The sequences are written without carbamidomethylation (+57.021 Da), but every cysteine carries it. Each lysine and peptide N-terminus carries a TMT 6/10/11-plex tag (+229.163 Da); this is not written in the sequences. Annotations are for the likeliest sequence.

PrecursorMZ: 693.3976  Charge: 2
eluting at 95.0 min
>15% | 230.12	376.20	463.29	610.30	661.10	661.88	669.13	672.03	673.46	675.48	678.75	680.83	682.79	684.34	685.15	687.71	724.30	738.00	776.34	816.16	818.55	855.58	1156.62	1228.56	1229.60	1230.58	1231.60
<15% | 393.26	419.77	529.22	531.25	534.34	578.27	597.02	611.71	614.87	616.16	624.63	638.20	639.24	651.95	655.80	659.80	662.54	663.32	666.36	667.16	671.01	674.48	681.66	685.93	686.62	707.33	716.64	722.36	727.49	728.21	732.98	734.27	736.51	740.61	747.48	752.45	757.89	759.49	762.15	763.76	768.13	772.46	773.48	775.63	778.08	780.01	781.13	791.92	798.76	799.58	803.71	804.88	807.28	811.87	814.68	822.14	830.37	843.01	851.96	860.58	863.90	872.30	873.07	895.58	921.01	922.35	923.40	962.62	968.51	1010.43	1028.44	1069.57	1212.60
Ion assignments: [(376.20, "y1+"), (463.29, "y2+"), (610.30, "y3+"), (724.30, "y4+"), (968.51, "y6+"), (1069.57, "y7+"), (531.25, "b3+"), (776.34, "b5+"), (923.40, "b6+"), (1010.43, "b7+"), (707.33, "y4-NH3+"), (684.34, "precursor-H2O++")]
Interpretation: STLMNFSK
Estimated probability: 0.99
Modifications: only the fixed ones | Chemical formula: C56[13C]8H106N12[15N]2O17S | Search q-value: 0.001 | Protein: Stonin-2 (STON2, Q8WXE9) | Species: Homo sapiens | Measured neutral mass: 1384.781 Da | Stretches of unproven order: none

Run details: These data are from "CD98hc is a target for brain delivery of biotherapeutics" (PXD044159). Sample from Homo sapiens. Peptides were produced with trypsin as the protease. Fragmentation by CID; spectra measured on Orbitrap Fusion. The fragment scans are low resolution (about ±0.5 m/z).